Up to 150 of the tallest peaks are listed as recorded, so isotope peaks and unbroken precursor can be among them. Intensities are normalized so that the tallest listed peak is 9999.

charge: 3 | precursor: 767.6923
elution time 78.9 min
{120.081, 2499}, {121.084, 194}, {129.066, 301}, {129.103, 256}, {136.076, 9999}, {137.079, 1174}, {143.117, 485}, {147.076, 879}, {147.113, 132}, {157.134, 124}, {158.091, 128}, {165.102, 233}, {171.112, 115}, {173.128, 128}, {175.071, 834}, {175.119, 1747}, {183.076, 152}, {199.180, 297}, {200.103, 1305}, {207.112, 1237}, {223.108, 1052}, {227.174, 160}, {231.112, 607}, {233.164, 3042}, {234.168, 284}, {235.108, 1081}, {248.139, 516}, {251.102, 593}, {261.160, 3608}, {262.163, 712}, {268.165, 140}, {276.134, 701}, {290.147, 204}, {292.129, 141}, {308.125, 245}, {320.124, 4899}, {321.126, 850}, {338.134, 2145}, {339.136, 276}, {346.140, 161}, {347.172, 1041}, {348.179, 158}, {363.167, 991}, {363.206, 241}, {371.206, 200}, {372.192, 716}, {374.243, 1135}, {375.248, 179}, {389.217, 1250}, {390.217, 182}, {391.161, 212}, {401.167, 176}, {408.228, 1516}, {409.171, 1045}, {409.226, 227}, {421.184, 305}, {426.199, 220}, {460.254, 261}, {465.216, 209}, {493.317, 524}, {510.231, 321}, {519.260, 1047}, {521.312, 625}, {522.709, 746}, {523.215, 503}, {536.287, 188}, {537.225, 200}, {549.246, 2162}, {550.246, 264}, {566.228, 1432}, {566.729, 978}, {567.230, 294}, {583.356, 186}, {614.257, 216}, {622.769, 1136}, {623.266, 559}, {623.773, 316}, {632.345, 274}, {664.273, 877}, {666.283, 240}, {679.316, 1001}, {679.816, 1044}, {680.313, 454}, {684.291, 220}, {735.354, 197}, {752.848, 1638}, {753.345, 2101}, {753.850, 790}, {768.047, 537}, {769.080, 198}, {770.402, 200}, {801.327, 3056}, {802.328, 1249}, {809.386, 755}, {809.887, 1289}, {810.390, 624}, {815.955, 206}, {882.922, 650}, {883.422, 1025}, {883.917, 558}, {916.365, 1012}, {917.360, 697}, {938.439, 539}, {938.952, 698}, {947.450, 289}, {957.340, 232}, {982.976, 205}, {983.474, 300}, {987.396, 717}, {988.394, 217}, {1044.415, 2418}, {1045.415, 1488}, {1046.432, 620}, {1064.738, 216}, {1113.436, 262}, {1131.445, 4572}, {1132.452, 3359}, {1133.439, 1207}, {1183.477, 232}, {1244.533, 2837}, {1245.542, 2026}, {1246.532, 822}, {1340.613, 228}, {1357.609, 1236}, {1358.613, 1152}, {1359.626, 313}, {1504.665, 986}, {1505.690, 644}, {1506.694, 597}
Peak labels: y1+ +R (175.119), y2+ +D (290.147), y3+ +M (421.184), y4+ +Q (549.246), y5+ +D (664.273), y6+ +H (801.327), y6++ (401.167), y7+ +D (916.365), y8+ +A (987.396), y9+ +G (1044.415), y9++ (522.709), y10+ +S (1131.445), y10++ (566.228), y11+ +L (1244.533), y11++ (622.769), y12+ +L (1357.609), y12++ (679.316), y13+ +F (1504.665), y13++ (752.848), y14++ +I (809.386), y15++ +F (882.922), b2+ +SS (175.071), b3+ +Y (338.134), b4+ +A (409.171), b5+ +Q (537.225), b6+ +F (684.291), y1-NH3+ (158.091), y10-H2O+ (1113.436), y11-NH3++ (614.257), y12-NH3+ (1340.613), y16-NH3++ (938.439), b3-H2O+ (320.124), b4-H2O+ (391.161), b6-H2O+ (666.283), a2+ (147.076), internal GA (129.066), internal LL-CO (199.180), internal AQ (200.103), internal YA-CO (207.112), internal SY-CO (223.108), internal LL (227.174), internal FI-CO (233.164), internal YA (235.108), internal QF-CO (248.139), internal SY (251.102), internal FI (261.160), internal QF (276.134), internal AQF (347.172), internal YAQ (363.167), internal IFL (374.243), internal QFI (389.217), internal FIF (408.228), internal AQFI (460.254), internal YAQF (510.231), internal FIFL (521.312), internal QFIF (536.287), immonium F (120.081), immonium Y (136.076), immonium F iso1 (121.084), immonium Y iso1 (137.079), internal FI-CO iso1 (234.168), internal FI iso1 (262.163), b3-H2O+ iso1 (321.126), b3+ iso1 (339.136), internal AQF iso1 (348.179), internal IFL iso1 (375.248), internal QFI iso1 (390.217), internal FIF iso1 (409.226), y9++ iso1 (523.215), y4+ iso1 (550.246), y10++ iso1 (566.729), y10++ iso2 (567.230), y11++ iso1 (623.266), y11++ iso2 (623.773), y12++ iso1 (679.816), y12++ iso2 (680.313), y13++ iso1 (753.345), y13++ iso2 (753.850), y6+ iso1 (802.328), y14++ iso1 (809.887), y14++ iso2 (810.390), y15++ iso1 (883.422), y15++ iso2 (883.917), y7+ iso1 (917.360), y16-NH3++ iso1 (938.952), y8+ iso1 (988.394), y9+ iso1 (1045.415), y9+ iso2 (1046.432), y10+ iso1 (1132.452), y10+ iso2 (1133.439), y11+ iso1 (1245.542), y11+ iso2 (1246.532), y12+ iso1 (1358.613), y12+ iso2 (1359.626), y13+ iso1 (1505.690), y13+ iso2 (1506.694)
ID: SSYAQFIFLLSGADHDQMDR
How sure: near certain, 99%
Formula: C101H149N27O33S
Error: +0.8 ppm
Intensity explained: 92%
Backbone bonds with an ion: 18 of 19
Protein match: Probable phosphatase Rv3661 (Rv3661, P9WGJ1)
Protein's organism: Mycobacterium tuberculosis
Residues the ladder does not order: none

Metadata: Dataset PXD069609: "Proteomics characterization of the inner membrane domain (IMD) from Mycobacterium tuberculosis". Origin (species): Mycobacterium tuberculosis TBR27. The sample: material: inner membrane domain fraction; medium: Middlebrook 7H9 with OADC. The proteins underwent trypsin digestion. Which instrument? Q Exactive.